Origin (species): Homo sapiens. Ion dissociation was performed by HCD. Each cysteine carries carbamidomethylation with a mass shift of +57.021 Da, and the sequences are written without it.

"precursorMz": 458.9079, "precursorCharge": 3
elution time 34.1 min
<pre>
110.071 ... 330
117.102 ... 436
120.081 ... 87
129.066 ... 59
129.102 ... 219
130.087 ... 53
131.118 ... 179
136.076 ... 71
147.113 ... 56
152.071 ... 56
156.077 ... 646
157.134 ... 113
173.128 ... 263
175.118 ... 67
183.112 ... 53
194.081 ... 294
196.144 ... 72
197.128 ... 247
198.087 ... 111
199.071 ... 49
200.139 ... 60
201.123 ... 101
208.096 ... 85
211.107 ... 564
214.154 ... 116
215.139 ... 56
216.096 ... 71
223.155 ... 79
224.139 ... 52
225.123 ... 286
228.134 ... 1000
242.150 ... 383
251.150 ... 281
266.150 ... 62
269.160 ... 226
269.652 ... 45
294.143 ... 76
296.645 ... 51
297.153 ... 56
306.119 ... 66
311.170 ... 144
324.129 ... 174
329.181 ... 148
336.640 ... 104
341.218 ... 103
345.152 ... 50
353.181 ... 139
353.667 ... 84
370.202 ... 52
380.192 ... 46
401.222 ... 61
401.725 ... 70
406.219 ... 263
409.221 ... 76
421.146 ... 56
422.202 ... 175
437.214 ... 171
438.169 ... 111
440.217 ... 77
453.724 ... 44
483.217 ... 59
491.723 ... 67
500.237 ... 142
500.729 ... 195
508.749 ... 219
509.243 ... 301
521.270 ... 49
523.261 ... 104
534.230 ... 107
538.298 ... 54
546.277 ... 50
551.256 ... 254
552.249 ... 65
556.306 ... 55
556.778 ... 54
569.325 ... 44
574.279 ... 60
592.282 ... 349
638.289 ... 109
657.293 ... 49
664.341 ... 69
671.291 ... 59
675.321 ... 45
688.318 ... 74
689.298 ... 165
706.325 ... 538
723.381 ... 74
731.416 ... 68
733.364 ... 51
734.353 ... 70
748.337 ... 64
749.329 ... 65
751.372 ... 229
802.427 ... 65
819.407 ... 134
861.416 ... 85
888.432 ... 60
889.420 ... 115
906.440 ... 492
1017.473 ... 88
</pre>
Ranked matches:
- VQIQSLNGEHLH: firm, 99%
Modifications: none | Elemental formula: C59H95N19O19 | Calculated monoisotopic mass: 1373.7052 Da | Precursor mass error: -2.4 ppm | Protein: Mitogen-activated protein kinase kinase kinase 14 (MAP3K14, Q99558) | Precursor neutral mass: 1373.702 Da | Stretches of unproven order: V1-Q2, G8-E9
Labelled peaks: Imm-H 110.071, y(1) 156.077, internal-SL-CO 173.128, internal-SL-H2O 183.112, internal-QS-H2O 198.087, a(2) 200.139, internal-SL 201.123, b(2)-NH3 211.107, internal-QI-CO 214.154, internal-QS 216.096, b(2) 228.134, internal-QI 242.150, y(2)-H2O 251.150, y(2) 269.160, y(5)^2 296.645, internal-GEH-H2O 306.119, internal-IQS-H2O 311.170, internal-GEH 324.129, internal-IQS 329.181, b(3) 341.218, y(6)-NH3^2 345.152, y(6)^2 353.667, internal-EHL 380.192, y(3) 406.219, internal-GEHL 437.214, internal-NGEH 438.169, y(8)^2 453.724, y(9)-H2O^2 508.749, y(9)-NH3^2 509.243, b(5)-H2O 538.298, b(5) 556.306, y(5) 592.282, y(6)-H2O 688.318, y(6)-NH3 689.298, y(6) 706.325, y(7) 819.407, y(8)-H2O 888.432, y(8)-NH3 889.420, y(8) 906.440, y(9)-NH3 1017.473